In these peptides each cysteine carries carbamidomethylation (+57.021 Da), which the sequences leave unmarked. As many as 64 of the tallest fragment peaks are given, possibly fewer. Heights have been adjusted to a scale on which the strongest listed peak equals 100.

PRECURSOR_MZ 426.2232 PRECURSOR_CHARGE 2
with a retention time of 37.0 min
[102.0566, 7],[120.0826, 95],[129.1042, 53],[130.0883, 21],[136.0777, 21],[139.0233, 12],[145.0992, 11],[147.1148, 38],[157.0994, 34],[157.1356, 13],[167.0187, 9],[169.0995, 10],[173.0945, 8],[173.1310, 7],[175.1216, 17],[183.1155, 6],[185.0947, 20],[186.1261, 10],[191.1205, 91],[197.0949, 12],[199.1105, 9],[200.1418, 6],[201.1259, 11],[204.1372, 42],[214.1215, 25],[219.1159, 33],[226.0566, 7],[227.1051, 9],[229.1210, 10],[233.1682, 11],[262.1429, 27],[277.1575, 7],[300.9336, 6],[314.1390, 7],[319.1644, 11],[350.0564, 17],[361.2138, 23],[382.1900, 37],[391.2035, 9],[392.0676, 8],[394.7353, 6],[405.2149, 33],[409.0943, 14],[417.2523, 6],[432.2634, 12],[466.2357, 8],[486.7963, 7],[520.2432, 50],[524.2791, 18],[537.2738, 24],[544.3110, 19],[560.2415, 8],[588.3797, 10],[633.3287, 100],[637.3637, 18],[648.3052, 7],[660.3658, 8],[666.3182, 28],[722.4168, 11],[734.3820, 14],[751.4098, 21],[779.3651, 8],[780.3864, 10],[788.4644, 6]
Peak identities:
m/z 175.1216: y1
m/z 405.2149: y3
m/z 520.2432: y4
m/z 633.3287: y5
m/z 219.1159: b2
m/z 382.1900: y6-NH3++
m/z 191.1205: a2
m/z 102.0566: imm(E)
m/z 120.0826: imm(F)
Sequence: AFLDTER
Match confidence: 95%
PTMs: none; Monoisotopic mass: 850.4185 Da; Explained intensity: 37%; Backbone bonds with an ion: 4 of 6; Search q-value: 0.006; Protein: Thiol reductant ABC exporter subunit CydD (cydD, A0AAW9JNL5); Protein's organism: Carnobacterium maltaromaticum; Measured neutral mass: 850.432 Da
Probable co-eluting peptide: VNLYVDK/2 at m/z 425.74, with y1 147.1148, b2 214.1215, y2 262.1429, y3 361.2138, y4 524.2791, y5 637.3637, y6 751.4098

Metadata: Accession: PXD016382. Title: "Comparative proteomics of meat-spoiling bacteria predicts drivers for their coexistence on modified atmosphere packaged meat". Experimental condition: material: bacterial cells; medium: meat simulation medium; time: exponential growth phase. The sample was digested using trypsin. The peptide ions were fragmented by HCD; the mass spectrometer was Q Exactive HF-X.